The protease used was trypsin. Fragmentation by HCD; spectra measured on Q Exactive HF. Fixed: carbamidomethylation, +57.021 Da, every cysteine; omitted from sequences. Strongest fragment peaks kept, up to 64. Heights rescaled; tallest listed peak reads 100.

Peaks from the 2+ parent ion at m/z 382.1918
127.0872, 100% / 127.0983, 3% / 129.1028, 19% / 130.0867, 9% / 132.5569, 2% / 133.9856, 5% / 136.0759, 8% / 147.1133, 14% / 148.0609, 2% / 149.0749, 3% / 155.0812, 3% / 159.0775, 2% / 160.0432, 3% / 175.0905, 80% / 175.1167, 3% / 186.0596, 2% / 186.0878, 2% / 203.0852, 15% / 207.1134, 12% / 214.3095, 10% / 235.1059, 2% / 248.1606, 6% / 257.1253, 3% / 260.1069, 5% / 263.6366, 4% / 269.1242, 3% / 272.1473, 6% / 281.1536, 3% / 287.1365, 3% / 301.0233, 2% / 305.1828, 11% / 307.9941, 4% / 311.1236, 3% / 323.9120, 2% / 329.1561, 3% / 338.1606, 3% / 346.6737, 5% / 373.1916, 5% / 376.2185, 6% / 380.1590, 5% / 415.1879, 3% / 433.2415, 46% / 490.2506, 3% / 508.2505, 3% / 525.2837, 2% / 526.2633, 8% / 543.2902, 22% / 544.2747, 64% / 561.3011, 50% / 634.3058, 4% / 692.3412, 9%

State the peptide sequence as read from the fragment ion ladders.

Neutral precursor mass: 762.369 Da, from m/z 382.1918 at charge 2+.

Stepping through the y ions from the C-terminus, beginning from water plus a proton (19.018):
y1 147.1133: +128.0955 = K
y2 248.1606: +101.0473 = T
y3 305.1828: +57.0222 = G
y4 376.2185: +71.0357 = A
y5 433.2415: +57.0230 = G
y6 561.3011: +128.0596 = Q
y7 692.3412: +131.0401 = M
Last y ion to whole peptide (MH+): 71.04 = A

Answer: the peptide is AMQGAGTK, with calculated mass 762.369 Da.

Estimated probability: 99%
Interpreted peaks: 175.0905: a(2), 544.2747: y(6)-NH3, 561.3011: y(6), 433.2415: y(5), 543.2902: y(6)-H2O, 129.1028: y(1)-H2O, 203.0852: b(2), 147.1133: y(1), 305.1828: y(3), 692.3412: y(7), 130.0867: y(1)-NH3, 376.2185: y(4), 248.1606: y(2), 272.1473: y(6)-H2O²⁺, 346.6737: y(7)²⁺, 373.1916: parent-H2O²⁺, 260.1069: int(MQ), 281.1536: y(6)²⁺, 338.1606: y(7)-NH3²⁺, 257.1253: int(QGA), 287.1365: int(GAGT), 159.0775: int(GT), 186.0878: int(QG)